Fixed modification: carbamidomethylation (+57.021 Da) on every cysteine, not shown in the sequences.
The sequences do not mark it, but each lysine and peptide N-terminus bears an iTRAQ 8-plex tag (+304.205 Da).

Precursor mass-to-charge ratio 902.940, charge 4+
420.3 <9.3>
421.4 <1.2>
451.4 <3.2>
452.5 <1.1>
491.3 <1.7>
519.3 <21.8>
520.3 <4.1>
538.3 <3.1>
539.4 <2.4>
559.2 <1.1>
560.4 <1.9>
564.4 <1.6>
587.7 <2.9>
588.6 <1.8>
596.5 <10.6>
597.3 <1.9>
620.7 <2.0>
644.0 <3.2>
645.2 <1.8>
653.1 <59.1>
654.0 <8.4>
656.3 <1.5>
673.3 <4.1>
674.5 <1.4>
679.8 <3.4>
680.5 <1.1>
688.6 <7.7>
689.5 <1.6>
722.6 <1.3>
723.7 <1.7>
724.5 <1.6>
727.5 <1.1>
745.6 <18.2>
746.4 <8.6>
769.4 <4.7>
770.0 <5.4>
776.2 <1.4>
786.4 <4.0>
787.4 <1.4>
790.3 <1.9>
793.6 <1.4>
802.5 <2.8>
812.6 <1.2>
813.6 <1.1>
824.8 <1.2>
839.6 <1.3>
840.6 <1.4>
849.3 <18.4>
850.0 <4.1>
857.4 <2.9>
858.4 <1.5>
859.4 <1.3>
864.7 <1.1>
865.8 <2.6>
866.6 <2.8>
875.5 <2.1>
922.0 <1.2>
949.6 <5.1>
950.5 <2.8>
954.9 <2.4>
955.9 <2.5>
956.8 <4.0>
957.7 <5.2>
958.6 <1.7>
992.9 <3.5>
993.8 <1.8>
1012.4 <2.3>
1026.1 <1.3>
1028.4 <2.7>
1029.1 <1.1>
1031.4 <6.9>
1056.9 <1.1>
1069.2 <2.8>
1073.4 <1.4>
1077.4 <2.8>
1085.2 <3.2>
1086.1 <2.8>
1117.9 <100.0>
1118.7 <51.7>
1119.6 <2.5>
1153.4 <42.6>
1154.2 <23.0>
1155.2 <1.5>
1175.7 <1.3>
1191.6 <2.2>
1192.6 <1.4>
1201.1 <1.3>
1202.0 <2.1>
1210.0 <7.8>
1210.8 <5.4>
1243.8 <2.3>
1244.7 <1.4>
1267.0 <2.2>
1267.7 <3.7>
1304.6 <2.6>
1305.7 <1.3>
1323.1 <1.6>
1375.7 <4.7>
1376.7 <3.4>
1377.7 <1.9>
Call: DVPEGM[Oxidation]QNLAPNDLPLLAM[Oxidation]EYCQGGDLRR
Assignment confidence: secure, 99%
Chemical formula: C145[13C]7H246N43[15N]O51S3; Calculated monoisotopic mass: 3607.7376 Da; Explained intensity: 54%; Bond coverage: 10 of 28; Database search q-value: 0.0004
Fragment ions:
1117.9	y19^2
653.1	b9^2
1153.4	y20^2
519.3	b2
849.3	y14^2
745.6	y19^3
596.5	b8^2
420.3	b1
949.6	b6
1375.7	b10
673.3	y6
520.3	b2 isotope
1376.7	b10 isotope
950.5	b6 isotope
802.5	b5
1069.2	y18^2
1304.6	b9
1191.6	b8
1192.6	b8 isotope
674.5	y6 isotope
1305.7	b9 isotope
421.4	b1 isotope

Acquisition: The sample analysed here came from Rattus rattus. Conditions of this sample: material: INS-1E insulinoma cells; strain: INS-1E. Digestion: trypsin. Fragmentation was carried out by CID, with LTQ Orbitrap Velos as the instrument. Fragment tolerance: 0.5 m/z.